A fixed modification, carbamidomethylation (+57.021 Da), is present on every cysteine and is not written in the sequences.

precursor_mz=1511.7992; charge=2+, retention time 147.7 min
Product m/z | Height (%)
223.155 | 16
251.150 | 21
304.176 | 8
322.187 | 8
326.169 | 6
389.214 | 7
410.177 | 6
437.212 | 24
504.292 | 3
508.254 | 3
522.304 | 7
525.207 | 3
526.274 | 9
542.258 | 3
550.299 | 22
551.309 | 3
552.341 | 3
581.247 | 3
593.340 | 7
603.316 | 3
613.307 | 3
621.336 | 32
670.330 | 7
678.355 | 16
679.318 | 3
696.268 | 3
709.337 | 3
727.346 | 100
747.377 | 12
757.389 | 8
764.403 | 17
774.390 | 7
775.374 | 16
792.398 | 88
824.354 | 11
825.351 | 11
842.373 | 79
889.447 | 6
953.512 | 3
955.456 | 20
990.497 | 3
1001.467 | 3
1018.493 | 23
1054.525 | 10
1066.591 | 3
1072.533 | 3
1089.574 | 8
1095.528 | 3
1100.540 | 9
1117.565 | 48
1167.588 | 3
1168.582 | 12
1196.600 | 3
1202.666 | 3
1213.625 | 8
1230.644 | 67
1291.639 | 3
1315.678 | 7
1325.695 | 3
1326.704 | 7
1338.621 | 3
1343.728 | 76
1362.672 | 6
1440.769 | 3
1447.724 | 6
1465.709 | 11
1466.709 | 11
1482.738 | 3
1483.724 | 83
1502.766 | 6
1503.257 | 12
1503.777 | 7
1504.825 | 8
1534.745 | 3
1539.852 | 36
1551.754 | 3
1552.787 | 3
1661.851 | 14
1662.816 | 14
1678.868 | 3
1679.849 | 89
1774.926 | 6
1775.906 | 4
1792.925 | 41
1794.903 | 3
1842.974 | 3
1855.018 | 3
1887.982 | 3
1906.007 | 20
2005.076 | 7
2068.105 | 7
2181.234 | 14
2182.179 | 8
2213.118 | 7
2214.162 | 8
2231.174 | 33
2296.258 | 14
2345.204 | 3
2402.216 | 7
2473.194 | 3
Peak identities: 727.35: y8, 1679.85: y17, 792.40: b8, 1483.72: y15, 842.37: y9, 1343.73: b13, 1230.64: b12, 1117.57: b11, 1792.93: y18, 1539.85: b15, 2231.17: y22, 621.34: b6, 437.21: b4, 1018.49: b10, 550.30: b5, 251.15: b2, 955.46: y10, 1906.01: y19, 764.40: a8, 223.16: a2, 678.36: b7, 775.37: b8-NH3, 1661.85: y17-H2O, 2181.23: b21, 1662.82: y17-NH3, 2296.26: b22, 1503.26: p-NH3(2+), 1168.58: y12, 1466.71: y15-NH3, 1465.71: y15-H2O, 825.35: y9-NH3, 824.35: y9-H2O, 1054.53: y11, 526.27: y5, 1100.54: b11-NH3, 1213.63: b12-NH3, 2214.16: y22-NH3, 304.18: b3-H2O, 322.19: b3, 2068.11: b20, 670.33: y7, 774.39: b8-H2O, 2005.08: y20, 593.34: a6, 389.21: y4, 2402.22: y24, 522.30: a5, 1326.70: b13-NH3, 889.45: b9, 1502.77: p-H2O(2+), 326.17: int(PEV), 1774.93: y18-H2O, 1775.91: y18-NH3, 613.31: y6, 1001.47: b10-NH3, 709.34: y8-H2O, 953.51: y19(2+), 1440.77: b14, 990.50: a10, 2345.20: y23, 552.34: int(PEVIL), 1887.98: y19-H2O, 1855.02: b18, 603.32: b6-H2O
Candidate peptides:
1) HIADLAGNPEVILPVPAFNVIN[Deamidated]GGSHAGNK: 99%
Mods: deamidation on N22 | Chemical formula: C135H212N38O41 | Intensity explained: 89% | Backbone bonds with an ion: 23 of 29 | Neutral mass: 3021.584 Da

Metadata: The sample was prepared from Mus musculus. Experimental condition: genotype: wild type. For digestion, trypsin was used. Instrument and fragmentation method: Q Exactive Plus, HCD.